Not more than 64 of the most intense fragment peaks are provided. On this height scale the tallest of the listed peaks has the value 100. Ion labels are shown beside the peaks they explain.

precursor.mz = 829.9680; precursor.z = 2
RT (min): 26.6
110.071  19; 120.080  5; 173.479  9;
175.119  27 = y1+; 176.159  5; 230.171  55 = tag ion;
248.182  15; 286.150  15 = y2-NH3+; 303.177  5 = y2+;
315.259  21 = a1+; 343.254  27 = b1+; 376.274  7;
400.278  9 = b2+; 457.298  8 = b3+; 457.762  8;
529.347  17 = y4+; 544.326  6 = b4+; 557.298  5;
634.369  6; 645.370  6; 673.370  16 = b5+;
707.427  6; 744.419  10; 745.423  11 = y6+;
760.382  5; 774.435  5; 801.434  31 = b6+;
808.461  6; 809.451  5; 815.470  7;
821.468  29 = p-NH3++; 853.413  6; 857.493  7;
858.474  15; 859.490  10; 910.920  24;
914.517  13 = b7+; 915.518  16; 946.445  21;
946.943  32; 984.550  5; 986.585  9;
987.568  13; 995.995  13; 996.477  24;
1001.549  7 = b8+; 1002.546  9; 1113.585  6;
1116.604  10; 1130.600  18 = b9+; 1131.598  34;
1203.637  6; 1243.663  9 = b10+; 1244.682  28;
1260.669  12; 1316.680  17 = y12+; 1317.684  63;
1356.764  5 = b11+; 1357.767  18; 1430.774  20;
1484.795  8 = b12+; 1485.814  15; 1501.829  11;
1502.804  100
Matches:
  (tmt)-LGGSEQISELIQR - 0.99
Modifications: a TMT 6/10/11-plex tag on the N-terminus; Formula: C68[13C]4H124N19[15N]O24; Monoisotopic mass: 1657.9202 Da; Precursor mass error: +0.8 ppm; Backbone bonds with an ion: 12 of 12

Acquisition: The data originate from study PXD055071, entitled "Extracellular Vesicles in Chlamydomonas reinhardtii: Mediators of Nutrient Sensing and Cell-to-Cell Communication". This sample is of Chlamydomonas reinhardtii origin. The sample: material: extracellular vesicles from culture medium. Enzyme used for proteolysis: trypsin. These are HCD spectra acquired on Orbitrap Fusion.